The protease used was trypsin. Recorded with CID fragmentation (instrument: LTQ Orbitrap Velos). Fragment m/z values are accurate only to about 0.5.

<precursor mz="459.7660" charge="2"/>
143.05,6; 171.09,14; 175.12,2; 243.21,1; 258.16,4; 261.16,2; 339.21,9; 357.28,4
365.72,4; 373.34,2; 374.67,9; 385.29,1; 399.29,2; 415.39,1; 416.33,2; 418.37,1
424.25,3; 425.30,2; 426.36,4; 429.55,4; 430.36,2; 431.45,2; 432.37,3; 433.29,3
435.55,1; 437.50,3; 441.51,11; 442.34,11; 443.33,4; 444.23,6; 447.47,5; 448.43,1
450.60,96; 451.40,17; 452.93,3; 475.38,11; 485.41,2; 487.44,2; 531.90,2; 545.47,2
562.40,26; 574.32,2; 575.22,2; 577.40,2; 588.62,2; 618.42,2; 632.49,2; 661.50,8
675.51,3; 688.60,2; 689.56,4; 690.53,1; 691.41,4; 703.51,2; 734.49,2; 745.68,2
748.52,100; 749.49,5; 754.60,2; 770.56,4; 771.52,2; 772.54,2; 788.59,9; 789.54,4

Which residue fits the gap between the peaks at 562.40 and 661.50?
Taking the difference yields 99.10, in agreement with valine (V), residue mass 99.07.

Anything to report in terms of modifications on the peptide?
No, none to report.

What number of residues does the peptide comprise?
Number of residues: 10.

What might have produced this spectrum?
AVSVSGGTIK
Probability: 0.99

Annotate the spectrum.
171.09 -> b2, 258.16 -> b3, 339.21 -> b4-H2O, 357.28 -> b4, 374.67 -> y8++, 426.36 -> b5-H2O, 444.23 -> b5, 450.60 -> p-H2O++, 475.38 -> y5, 562.40 -> y6, 661.50 -> y7, 748.52 -> y8, 749.49 -> y8 isotope

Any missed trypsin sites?
Zero missed sites.

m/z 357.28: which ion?
The peak at m/z 357.28 is assigned to b4, which represents the first 4 residues (AVSV), charge 1+.

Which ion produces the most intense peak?
m/z 748.52 is assigned as y8, that is, the last 8 residues (SVSGGTIK), charge 1+.